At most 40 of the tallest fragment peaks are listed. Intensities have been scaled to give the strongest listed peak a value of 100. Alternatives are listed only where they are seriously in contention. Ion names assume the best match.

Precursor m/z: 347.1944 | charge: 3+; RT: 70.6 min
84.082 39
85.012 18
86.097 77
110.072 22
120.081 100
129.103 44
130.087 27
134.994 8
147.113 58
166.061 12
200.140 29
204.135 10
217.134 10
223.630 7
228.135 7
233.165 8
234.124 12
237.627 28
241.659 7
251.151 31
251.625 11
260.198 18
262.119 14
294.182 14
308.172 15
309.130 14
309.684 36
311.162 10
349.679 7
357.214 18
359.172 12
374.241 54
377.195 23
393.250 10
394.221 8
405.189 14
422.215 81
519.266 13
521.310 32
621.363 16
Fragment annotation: 147.113 [y1]; 260.198 [y2]; 374.241 [y3]; 521.310 [y4]; 309.684 [y5^2]; 251.151 [b2]; 308.172 [b3]; 422.215 [b4]; 519.266 [b5]; 129.103 [y1-H2O]; 130.087 [y1-NH3]; 357.214 [y3-NH3]; 405.189 [b4-NH3]; 251.625 [b5-NH3^2]; 394.221 [a4]; 200.140 [internal NL-CO]; 228.135 [internal NL]; 234.124 [internal FN-CO]; 262.119 [internal FN]; 309.130 [internal HGN]; 359.172 [internal NPF]; 84.082 [K-NH3 immonium]; 86.097 [L/I immonium]; 110.072 [H immonium]; 120.081 [F immonium]
Interpretation: IHGNPFNLK
Certainty: 0.99
Not ruled out: nothing close
Modifications: none
Calculated monoisotopic mass: 1038.5611 Da
Matched intensity: 81%
Organism: Mus musculus
Observed mass: 1038.561 Da
Stretches of unproven order: I1-H2

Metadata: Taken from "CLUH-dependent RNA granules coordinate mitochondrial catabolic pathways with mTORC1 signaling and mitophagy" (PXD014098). Organism: Mus musculus. Experimental condition: material: primary hepatocytes; genotype: liver-specific Cluh knockout. Proteins were subjected to digestion with trypsin. Instrument used: Q Exactive. Fragmentation used: HCD.